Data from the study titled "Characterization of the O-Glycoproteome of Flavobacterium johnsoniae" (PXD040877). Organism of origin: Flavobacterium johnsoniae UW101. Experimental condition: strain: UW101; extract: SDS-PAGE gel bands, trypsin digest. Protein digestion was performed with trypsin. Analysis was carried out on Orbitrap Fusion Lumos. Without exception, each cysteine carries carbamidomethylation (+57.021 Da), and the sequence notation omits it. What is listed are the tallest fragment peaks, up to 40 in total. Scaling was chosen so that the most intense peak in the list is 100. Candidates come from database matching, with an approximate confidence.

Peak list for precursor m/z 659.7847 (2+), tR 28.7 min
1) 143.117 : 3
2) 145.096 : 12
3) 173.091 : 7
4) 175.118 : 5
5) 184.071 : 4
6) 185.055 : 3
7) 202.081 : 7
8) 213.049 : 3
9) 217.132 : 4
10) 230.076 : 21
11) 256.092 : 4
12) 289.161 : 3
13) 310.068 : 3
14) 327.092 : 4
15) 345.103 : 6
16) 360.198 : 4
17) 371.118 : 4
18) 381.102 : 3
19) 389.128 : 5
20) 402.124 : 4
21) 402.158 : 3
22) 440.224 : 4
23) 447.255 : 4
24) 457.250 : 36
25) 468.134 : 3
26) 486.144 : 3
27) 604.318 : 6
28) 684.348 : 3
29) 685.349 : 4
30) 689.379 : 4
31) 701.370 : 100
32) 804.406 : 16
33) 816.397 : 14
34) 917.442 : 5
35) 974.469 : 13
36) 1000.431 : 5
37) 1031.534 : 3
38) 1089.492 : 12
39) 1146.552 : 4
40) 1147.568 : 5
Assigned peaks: y1 175.118, y2 289.161, y3 360.198, y4 457.250, y5 604.318, y6 701.370, y7 816.397, y8 917.442, y9 974.469, y10 1089.492, b2 230.076, b3 345.103, b4 402.124, y4-NH3 440.224, y6-NH3 684.348, b2-NH3 213.049, b3-H2O 327.092, b5-NH3 486.144, a2 202.081, internal DDGT 389.128
ID: NDDGTDPFPANR (confidence 99%)
PTMs: none
Molecular formula: C54H79N17O22
Theoretical neutral mass: 1317.5586 Da
Precursor mass error: -2.8 ppm
Share of listed intensity explained: 73%
Source protein: Heavy metal efflux pump, CzcA family (Fjoh_4482, A5FBD3)
Location: 614-625
Protein's organism: Flavobacterium johnsoniae
Observed mass: 1317.555 Da
Order taken from the database: N1-D2
Apparently also in the isolation window: TADNIDLETAQK [z=2] - b2 173.091, b4 402.158, y4 447.255, y6 689.379, y7 804.406, y9 1031.534, y10 1146.552